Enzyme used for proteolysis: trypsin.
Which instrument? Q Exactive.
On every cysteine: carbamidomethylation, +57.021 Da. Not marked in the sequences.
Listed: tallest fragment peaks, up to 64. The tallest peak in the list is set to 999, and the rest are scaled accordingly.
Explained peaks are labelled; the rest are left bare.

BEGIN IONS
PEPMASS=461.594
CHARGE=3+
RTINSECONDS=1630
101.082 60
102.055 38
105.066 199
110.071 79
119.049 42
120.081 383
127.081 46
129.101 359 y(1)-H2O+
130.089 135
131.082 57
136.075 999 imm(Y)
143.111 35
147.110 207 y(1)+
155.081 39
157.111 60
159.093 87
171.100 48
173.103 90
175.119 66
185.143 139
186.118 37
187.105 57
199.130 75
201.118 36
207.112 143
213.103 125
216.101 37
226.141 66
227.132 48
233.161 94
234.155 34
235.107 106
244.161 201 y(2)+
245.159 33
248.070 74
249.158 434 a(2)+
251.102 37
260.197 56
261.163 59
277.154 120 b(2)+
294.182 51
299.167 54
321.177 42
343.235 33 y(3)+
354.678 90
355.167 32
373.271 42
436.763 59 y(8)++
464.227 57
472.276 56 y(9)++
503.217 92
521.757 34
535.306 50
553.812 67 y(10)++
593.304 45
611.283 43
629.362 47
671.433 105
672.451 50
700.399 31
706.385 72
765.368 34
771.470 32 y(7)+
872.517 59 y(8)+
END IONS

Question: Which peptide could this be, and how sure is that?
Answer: YLYATSNVKVPK
Confidence in the match: 0.99

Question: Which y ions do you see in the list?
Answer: y1, y2, y3, y7, y8, y9 and y10.

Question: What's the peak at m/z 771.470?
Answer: You are looking at y(7)+ at m/z 771.470, which corresponds to the last 7 residues (SNVKVPK), charge 1+.